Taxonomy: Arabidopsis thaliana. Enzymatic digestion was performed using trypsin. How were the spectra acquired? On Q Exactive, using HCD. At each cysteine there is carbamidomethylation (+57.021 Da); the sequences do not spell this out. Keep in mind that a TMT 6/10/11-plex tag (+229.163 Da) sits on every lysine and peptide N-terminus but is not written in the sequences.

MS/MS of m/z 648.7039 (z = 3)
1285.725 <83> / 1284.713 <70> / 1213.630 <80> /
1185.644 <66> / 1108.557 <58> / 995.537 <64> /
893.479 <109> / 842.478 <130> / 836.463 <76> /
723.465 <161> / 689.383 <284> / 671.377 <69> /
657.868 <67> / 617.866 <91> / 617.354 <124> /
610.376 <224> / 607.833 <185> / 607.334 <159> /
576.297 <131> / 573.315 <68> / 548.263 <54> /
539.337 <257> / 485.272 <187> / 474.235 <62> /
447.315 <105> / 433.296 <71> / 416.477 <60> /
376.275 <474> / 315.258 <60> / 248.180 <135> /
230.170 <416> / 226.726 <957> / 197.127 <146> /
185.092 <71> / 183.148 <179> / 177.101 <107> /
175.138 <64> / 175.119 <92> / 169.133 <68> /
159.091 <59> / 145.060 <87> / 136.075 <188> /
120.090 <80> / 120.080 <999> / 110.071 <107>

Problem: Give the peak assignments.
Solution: 376.28 [y1 +K], 539.34 [y2 +Y], 610.38 [y3 +A], 723.47 [y4 +L], 576.30 [b3 +QMS], 689.38 [b4 +I], 836.46 [b5 +F], 893.48 [b6 +G], 1108.56 [b8 +SQ], 671.38 [b4-H2O], 145.06 [internal GS], 120.08 [immonium F], 136.08 [immonium Y], 230.17 [intact tag]

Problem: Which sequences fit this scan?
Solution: QMSIFGSQILAYK, probability 0.99

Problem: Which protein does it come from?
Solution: ABC transporter B family member 28 (ABCB28, Q8LPQ6), residues 309 to 321; the same sequence is also encoded elsewhere (other genes: 3).

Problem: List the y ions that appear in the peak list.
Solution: y1, y2, y3 and y4.

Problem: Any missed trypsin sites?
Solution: No site was missed.

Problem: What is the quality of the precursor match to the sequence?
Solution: The theoretical m/z is 648.7058, which gives an error of -2.9 ppm.